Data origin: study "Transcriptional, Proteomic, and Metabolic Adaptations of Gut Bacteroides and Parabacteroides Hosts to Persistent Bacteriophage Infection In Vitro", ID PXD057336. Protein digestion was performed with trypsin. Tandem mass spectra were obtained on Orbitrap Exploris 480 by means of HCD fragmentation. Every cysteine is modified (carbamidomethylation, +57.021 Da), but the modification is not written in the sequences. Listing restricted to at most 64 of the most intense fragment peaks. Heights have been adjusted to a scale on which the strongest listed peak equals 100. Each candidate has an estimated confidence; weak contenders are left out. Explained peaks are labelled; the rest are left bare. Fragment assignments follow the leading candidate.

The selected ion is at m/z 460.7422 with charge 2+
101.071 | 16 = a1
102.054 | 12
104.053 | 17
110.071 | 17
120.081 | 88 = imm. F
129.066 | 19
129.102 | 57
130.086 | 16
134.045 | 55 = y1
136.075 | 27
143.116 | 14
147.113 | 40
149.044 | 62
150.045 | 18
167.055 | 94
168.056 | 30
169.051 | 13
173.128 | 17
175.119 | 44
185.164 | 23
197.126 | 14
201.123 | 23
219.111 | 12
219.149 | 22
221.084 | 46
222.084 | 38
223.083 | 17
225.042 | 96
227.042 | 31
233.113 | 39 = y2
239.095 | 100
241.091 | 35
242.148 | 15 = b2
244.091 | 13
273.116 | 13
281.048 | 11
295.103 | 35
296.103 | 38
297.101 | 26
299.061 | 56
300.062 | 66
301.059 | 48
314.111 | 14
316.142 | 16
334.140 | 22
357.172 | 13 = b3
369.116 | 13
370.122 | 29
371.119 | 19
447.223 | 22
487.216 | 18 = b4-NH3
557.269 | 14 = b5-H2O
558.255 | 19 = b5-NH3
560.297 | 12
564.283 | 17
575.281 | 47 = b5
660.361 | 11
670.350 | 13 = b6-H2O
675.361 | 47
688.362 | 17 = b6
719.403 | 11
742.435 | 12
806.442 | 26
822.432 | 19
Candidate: QLDFALVD [90%]
Modified residues: none
Source protein: Ribonuclease R (rnr, A0A415NB75)
Residues: 707-714
Species: Bacteroides intestinalis
Observed mass: 919.470 Da
Order not shown by the fragments: Q1-L2, F4-A5